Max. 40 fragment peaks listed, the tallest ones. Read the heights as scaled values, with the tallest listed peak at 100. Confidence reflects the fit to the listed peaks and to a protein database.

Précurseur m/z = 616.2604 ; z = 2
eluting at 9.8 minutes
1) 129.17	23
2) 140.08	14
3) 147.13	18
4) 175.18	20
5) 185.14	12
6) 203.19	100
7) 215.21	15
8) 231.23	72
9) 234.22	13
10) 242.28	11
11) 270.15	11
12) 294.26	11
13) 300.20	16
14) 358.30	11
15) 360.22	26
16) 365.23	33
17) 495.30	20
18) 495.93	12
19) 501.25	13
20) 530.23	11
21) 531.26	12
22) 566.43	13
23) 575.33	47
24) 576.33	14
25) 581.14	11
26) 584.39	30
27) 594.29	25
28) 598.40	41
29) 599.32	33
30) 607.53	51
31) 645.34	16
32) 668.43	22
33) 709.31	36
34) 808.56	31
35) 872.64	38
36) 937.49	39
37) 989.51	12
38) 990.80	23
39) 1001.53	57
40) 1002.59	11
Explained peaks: 129.17 -> y_1-H2O+ | 147.13 -> y_1+ | 203.19 -> a_2+ | 231.23 -> b_2+ | 294.26 -> y_2+ | 360.22 -> b_3+ | 365.23 -> y_3+ | 495.30 -> a_4+ | 501.25 -> y_8++ | 594.29 -> y_5+ | 607.53 -> parent-H2O++ | 709.31 -> y_6+ | 872.64 -> y_7+ | 1001.53 -> y_8+ | 1002.59 -> y_8+ 13C
Leading candidate: TEEYDTQAM(ox)K
Estimated confidence: 0.99
Mass error: -1.0 ppm; Share of listed intensity explained: 52%; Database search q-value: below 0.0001; Source protein: Lipid scramblase CLPTM1L (CLPTM1L, Q96KA5); Position in protein: 393-402; Protein's organism: Homo sapiens; Neutral mass: 1230.506 Da

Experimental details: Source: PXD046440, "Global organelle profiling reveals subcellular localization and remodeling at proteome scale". Organisms in this study: Homo sapiens and Human coronavirus OC43. The study maps the subcellular location of human proteins by immuno-capture of organelles and subcellular structures from HEK293 cells carrying CRISPR-introduced endogenous tags, followed by mass spectrometry. It also profiles how protein localization changes after infection with coronavirus OC43. A centrifugation-based nuclear/organelle/cytosol fractionation complements the immunoprecipitations. Experimental condition: strain: HEK293; material: cells. Enzyme used for proteolysis: trypsin. Acquired on Orbitrap Fusion Lumos with HCD. Fragment tolerance: 0.5 m/z.